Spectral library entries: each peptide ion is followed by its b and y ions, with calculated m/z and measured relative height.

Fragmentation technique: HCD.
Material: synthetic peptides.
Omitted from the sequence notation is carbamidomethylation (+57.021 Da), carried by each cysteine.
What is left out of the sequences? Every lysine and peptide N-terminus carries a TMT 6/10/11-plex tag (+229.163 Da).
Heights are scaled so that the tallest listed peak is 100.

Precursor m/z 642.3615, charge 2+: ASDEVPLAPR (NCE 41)
175.119 19 y1
272.172 29 y2
301.207 17 b1
343.209 11 y3
388.239 6 b2
456.293 2 y4
503.266 52 b3
553.346 32 y5
632.309 93 b4
652.414 35 y6
731.377 100 b5
781.457 42 y7
828.430 12 b6
896.484 6 y8
941.514 17 b7
983.516 17 y9
1012.551 8 b8

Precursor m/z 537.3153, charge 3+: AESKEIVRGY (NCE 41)
182.081 13 y1
239.103 9 y2
301.207 11 b1
395.204 7 y3
430.250 15 b2
437.774 25 b4 2+
494.272 7 y4
502.295 100 b5 2+
517.282 5 b3
558.837 47 b6 2+
590.848 13 y8 2+
607.356 18 y5
608.371 26 b7 2+
655.369 10 y9 2+
736.399 10 y6

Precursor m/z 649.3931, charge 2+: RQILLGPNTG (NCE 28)
177.087 14 y2
386.271 7 b1
388.183 35 y4
427.295 31 b5 2+
445.204 52 y5
455.805 14 b6 2+
504.332 15 b7 2+
558.288 17 y6
561.353 100 b8 2+
611.877 85 b9 2+
627.414 30 b3
740.498 28 b4
853.582 51 b5
910.604 37 b6
1121.699 7 b8

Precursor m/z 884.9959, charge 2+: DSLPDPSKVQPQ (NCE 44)
147.076 20 y1
244.129 26 y2
345.197 86 b1
432.229 100 b2
545.313 41 b3
642.366 2 b4
649.871 8 b8 2+
699.406 2 b9 2+
757.393 42 b5
763.435 1 b10 2+
941.478 2 b7
1012.599 5 y7
1224.679 1 y9

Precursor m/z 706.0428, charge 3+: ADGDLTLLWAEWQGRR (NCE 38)
166.114 1 y2 2+
175.119 87 y1
194.624 4 y3 2+
258.654 5 y4 2+
301.207 18 b1
331.220 4 y2
351.693 52 y5 2+
388.242 10 y3
416.234 42 b2
451.733 10 y7 2+
473.256 7 b3
516.300 10 y4
544.773 20 y8 2+
588.283 100 b4
601.315 15 y9 2+
657.857 9 y10 2+
701.367 58 b5
702.379 33 y5
708.381 5 y11 2+
764.923 44 y12 2+
802.414 86 b6
822.436 3 y13 2+
831.422 10 y6
850.947 33 y14 2+
902.459 13 y7
908.460 7 y15 2+
915.498 66 b7
971.505 12 b15 2+
1028.583 41 b8
1088.538 12 y8
1201.623 5 y9
1214.662 2 b9
1414.742 2 b11
1415.754 2 y11